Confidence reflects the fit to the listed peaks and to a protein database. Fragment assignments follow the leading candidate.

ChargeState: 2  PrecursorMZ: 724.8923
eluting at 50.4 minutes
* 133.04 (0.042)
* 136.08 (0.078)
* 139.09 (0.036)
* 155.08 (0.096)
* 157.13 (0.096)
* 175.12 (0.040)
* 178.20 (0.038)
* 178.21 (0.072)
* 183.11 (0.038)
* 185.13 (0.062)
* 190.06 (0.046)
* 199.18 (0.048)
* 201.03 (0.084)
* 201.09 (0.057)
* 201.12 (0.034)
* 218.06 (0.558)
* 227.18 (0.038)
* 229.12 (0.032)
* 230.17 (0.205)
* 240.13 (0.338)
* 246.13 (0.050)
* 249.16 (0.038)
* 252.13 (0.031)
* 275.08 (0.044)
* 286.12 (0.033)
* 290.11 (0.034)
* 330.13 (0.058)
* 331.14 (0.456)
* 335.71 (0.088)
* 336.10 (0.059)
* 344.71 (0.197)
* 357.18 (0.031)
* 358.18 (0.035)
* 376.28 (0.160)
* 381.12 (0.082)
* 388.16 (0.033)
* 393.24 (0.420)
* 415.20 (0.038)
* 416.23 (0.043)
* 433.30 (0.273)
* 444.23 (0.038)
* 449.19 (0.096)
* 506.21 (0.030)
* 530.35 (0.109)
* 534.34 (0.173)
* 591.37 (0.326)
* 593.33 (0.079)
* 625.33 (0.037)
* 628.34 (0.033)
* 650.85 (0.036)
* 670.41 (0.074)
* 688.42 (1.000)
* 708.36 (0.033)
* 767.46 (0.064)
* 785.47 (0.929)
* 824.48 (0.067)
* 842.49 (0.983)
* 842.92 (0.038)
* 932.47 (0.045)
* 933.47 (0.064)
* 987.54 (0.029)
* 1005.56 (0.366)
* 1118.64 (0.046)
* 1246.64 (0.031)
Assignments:
mz,ion
688.42,y5
842.49,y7
785.47,y6
218.06,b2
331.14,b3
393.24,y6++
1005.56,y8
591.37,y4
433.30,y2
230.17,cleaved tag
534.34,y3
376.28,y1
155.08,internal GP
136.08,imm(Y)
670.41,y5-H2O
824.48,y7-H2O
767.46,y6-H2O
199.18,internal LL-CO
1118.64,y9
190.06,a2
416.23,a4
133.04,imm(C(cam))
227.18,internal LL
415.20,internal YGPP
444.23,b4
252.13,internal GPP
987.54,y8-H2O
Candidate: GC(cam)LLYGPPGTGK(tmt), 0.99
Modified residues: carbamidomethylation on C2 and a TMT 6/10/11-plex tag on K12
Elemental formula: C62[13C]4H106N15[15N]O18S
Share of listed intensity explained: 74%
Cleavages seen: 10 of 11
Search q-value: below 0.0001
Observed mass: 1447.770 Da

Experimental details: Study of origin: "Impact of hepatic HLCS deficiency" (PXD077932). Species sampled: Mus musculus. The sample: run type: fraction series; material: liver; genotype: Hlcs floxed; time: 24 h fasted; tmt mix: eGFP-injected control and iCre-injected Hlcs liver knockout; fraction: 13. The protein sample was treated with trypsin for digestion. Instrument: Orbitrap Fusion Lumos, HCD.